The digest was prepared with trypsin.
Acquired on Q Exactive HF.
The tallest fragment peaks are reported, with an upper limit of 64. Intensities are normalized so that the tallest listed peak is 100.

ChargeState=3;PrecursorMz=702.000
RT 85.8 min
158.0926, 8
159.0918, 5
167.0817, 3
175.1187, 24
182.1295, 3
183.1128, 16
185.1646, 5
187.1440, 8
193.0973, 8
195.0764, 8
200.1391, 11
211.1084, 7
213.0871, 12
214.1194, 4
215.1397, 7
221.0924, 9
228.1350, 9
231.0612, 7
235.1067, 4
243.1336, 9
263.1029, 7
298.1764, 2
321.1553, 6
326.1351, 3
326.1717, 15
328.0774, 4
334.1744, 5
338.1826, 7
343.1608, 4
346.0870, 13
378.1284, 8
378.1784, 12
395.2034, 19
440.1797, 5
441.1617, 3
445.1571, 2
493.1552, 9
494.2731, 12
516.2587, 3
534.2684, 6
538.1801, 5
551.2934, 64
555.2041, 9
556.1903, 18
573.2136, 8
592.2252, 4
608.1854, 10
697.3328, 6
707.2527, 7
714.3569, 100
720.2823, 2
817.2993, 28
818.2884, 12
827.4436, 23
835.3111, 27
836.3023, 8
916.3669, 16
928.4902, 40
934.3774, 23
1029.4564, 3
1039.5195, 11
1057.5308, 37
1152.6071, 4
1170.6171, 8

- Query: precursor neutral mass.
  Neutral mass: 2102.978 Da; formula: (m/z − 1.00728) × 3.

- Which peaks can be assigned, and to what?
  {"y1 +R": 175.1187, "y2 +Y": 338.1826, "y3 +G": 395.2034, "y4 +V": 494.2731, "y5 +G": 551.2934, "y6 +Y": 714.3569, "y7 +L": 827.4436, "y8 +T": 928.4902, "y9 +E": 1057.5308, "y10 +I": 1170.6171, "b2 +QV": 228.1350, "b3 +D": 343.1608, "b5 +DD": 573.2136, "b6 +F": 720.2823, "b7 +D": 835.3111, "b8 +V": 934.3774, "y1-NH3": 158.0926, "y2-NH3": 321.1553, "y3-NH3": 378.1784, "y5-NH3": 534.2684, "y6-NH3": 697.3328, "y9-H2O": 1039.5195, "y10-H2O": 1152.6071, "b2-NH3": 211.1084, "b3-NH3": 326.1351, "b4-H2O": 440.1797, "b4-NH3": 441.1617, "b5-H2O": 555.2041, "b5-NH3": 556.1903, "b7-H2O": 817.2993, "b7-NH3": 818.2884, "b8-H2O": 916.3669, "b9-H2O": 1029.4564, "a2": 200.1391, "TL-CO internal": 187.1440, "YG-CO internal": 193.0973, "GVG internal": 214.1194, "TL internal": 215.1397, "YG internal": 221.0924, "DD internal": 231.0612, "DF-CO internal": 235.1067, "IE internal": 243.1336, "DF internal": 263.1029, "LYG internal": 334.1744, "DDD internal": 346.0870, "DDF internal": 378.1284, "VDDD internal": 445.1571, "DDDF internal": 493.1552}

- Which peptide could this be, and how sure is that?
  QVDDDFDVIETLYGVGYR [secure]

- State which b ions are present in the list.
  b2, b3, b5, b6, b7 and b8.

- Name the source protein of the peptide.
  Two component transcriptional regulator, winged helix family (SAMN04488557_0409, A0A1I7MV67, Hyphomicrobium facile), residues 214 to 231 (shared; other genes: 1).